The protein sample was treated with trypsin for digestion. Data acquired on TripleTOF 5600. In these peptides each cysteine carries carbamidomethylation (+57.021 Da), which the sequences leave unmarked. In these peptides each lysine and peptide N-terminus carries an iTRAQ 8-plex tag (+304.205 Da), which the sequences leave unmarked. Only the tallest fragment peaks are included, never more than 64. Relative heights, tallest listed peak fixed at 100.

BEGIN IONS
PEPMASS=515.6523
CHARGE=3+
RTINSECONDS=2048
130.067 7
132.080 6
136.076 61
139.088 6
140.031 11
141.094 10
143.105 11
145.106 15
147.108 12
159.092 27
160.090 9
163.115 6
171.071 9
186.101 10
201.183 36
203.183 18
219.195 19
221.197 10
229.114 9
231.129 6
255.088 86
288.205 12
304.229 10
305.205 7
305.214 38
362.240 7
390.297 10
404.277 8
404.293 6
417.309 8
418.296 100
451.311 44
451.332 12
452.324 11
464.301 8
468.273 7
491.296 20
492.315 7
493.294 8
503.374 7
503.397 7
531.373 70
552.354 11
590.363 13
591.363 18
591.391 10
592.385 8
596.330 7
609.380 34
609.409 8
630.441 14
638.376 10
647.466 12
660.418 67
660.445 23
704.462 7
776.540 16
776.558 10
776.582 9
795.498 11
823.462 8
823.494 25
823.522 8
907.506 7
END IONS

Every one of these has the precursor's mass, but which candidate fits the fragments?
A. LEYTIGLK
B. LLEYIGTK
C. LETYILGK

Option B. b and y ions that find a matching peak: 2 for A, 6 for B and 2 for C.

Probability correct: 95%
Peak labels: 136.076 is Y immonium, 390.297 is a_1+, 418.296 is b_1+, 451.311 is y_1+, 503.374 is a_2+, 531.373 is b_2+, 552.354 is y_2+, 591.363 is y_3-H2O+, 609.380 is y_3+, 660.418 is b_3+, 704.462 is y_4-H2O+, 823.494 is b_4+